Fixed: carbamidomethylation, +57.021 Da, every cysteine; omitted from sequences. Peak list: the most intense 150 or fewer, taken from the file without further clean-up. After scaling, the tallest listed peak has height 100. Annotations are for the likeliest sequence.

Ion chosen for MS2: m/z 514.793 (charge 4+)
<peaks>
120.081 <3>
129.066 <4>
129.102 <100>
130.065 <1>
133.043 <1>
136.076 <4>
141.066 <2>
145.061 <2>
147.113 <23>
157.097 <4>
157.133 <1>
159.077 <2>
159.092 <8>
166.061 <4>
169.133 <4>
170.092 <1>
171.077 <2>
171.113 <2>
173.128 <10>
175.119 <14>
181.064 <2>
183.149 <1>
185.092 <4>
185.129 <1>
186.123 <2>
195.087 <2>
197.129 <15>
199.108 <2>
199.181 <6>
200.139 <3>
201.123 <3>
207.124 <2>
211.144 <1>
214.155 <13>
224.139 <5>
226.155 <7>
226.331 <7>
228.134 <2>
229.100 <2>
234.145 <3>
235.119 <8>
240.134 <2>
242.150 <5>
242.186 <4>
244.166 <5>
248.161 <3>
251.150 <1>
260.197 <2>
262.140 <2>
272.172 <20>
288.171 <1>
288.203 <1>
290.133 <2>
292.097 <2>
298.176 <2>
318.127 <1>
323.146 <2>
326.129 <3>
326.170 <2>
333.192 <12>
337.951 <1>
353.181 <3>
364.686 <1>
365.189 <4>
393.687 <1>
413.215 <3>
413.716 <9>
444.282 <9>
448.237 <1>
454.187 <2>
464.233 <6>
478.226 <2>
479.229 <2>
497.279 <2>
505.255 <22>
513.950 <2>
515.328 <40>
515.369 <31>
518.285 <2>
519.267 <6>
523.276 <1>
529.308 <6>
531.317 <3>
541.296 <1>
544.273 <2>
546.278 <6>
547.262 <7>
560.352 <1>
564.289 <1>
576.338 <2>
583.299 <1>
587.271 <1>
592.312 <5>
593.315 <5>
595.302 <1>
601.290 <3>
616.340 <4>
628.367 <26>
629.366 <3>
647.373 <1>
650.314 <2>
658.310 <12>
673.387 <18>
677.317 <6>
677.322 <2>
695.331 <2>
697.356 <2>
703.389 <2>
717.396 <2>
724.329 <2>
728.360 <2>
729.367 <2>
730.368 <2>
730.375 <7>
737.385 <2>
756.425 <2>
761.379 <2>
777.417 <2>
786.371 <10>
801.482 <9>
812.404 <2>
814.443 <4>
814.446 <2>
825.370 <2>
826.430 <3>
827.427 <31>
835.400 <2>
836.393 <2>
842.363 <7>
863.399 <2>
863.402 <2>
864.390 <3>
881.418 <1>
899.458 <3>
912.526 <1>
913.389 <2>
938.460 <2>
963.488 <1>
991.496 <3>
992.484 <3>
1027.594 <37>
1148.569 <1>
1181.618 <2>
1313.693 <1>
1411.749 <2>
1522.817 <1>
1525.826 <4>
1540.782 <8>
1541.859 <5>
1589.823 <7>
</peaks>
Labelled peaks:
| m/z | ion |
|---|---|
| 175.119 | y1 |
| 1589.823 | y13 |
| 519.267 | y8++ |
| 1525.826 | y13-CH4SO |
| 242.186 | b2 |
| 697.356 | y11++ |
| 825.370 | y6 |
| 761.379 | y6-CH4SO |
| 938.460 | y7 |
| 724.329 | y5 |
| 587.271 | y4 |
| 583.299 | y9++ |
| 523.276 | y4-CH4SO |
| 1148.569 | y9-NH3 |
Interpretation: IKPKPVEVQVITHHM(ox)QR
Probability: 90%
Formula: C91H154N28O24S
Intensity explained: 6%
Backbone bonds with an ion: 10 of 16
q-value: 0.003
Protein match: Actin related protein 3B (Actr3b, A0ABK0LJX9)
Location: 402-418
Taxon: Rattus norvegicus
Measured neutral mass: 2055.143 Da
Residues whose order the peaks leave open: I1-K2, P3-K4, P5-V6, E7-V8, H14-Q16

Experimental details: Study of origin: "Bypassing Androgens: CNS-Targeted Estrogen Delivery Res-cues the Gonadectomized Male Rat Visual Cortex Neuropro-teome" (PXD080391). The sample originates from Rattus norvegicus. The sample: strain: Brown Norway; material: visual cortex; treatment: orchiectomy. Digestion was done with trypsin. Data acquired on Orbitrap Exploris 480.